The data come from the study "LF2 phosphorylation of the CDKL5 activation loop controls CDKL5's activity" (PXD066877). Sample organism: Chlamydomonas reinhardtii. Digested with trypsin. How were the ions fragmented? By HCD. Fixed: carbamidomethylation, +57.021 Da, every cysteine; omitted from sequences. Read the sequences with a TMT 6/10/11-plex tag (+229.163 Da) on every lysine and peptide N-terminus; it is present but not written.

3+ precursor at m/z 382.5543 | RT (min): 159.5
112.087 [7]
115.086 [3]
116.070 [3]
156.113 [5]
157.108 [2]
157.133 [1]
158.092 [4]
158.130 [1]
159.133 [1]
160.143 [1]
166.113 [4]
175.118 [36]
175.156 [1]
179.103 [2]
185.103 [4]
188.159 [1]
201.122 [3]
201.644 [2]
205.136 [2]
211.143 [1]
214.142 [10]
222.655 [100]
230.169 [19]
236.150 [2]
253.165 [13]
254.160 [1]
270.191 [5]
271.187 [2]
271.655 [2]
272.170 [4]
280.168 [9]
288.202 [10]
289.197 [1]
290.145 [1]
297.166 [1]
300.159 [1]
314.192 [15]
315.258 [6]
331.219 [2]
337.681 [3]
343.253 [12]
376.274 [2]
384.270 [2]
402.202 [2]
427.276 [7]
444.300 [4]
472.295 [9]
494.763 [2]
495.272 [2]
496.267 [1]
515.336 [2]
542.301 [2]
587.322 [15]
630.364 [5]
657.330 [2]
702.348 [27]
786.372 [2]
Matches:
1. LEDDIRR - confident
Mods: only the fixed ones | Formula: C45[13C]4H85N14[15N]O16 | Monoisotopic mass: 1144.6403 Da | Bond coverage: 6 of 6 | Neutral mass: 1144.641 Da | Residues the ladder does not order: none
Marked peaks:
175.12	y1
331.22	y2
166.11	y2 2+
444.30	y3
222.66	y3 2+
280.17	y4 2+
337.68	y5 2+
402.20	y6 2+
343.25	b1
472.30	b2
587.32	b3
702.35	b4
157.11	y1-H2O
158.09	y1-NH3
314.19	y2-NH3
427.28	y3-NH3
214.14	y3-NH3 2+
542.30	y4-NH3
271.66	y4-NH3 2+
657.33	y5-NH3
786.37	y6-NH3
315.26	a1
270.19	int IR
112.09	immonium R-NH3
230.17	whole tag